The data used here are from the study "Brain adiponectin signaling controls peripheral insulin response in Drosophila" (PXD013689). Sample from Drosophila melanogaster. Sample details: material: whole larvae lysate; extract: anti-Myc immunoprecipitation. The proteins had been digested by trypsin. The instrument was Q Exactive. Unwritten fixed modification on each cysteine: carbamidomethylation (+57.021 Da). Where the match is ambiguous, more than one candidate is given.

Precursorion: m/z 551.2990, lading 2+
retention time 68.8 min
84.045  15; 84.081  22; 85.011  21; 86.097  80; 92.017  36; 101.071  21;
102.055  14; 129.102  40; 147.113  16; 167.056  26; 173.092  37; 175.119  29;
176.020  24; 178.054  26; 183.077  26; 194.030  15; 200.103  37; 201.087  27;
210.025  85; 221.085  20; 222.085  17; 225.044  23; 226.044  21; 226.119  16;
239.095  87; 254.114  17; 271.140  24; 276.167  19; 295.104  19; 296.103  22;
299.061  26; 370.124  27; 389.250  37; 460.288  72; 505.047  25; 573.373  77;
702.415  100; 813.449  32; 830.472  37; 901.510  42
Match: EAAQELALTR
Confidence: almost certain, 99%
Modified residues: none; Chemical formula: C46H80N14O17; Intensity explained: 55%; Backbone bonds with an ion: 8 of 9; Order not shown by the fragments: E1-A2
Annotation:
- 84.045: immonium E-H2O
- 86.097: immonium L/I
- 101.071: immonium Q
- 102.055: a1
- 173.092: a2
- 175.119: y1
- 183.077: b2-H2O
- 200.103: int AQ
- 201.087: b2
- 254.114: b3-H2O
- 271.140: int AAQ
- 276.167: y2
- 389.250: y3
- 460.288: y4
- 573.373: y5
- 702.415: y6
- 813.449: y7-NH3
- 830.472: y7
- 901.510: y8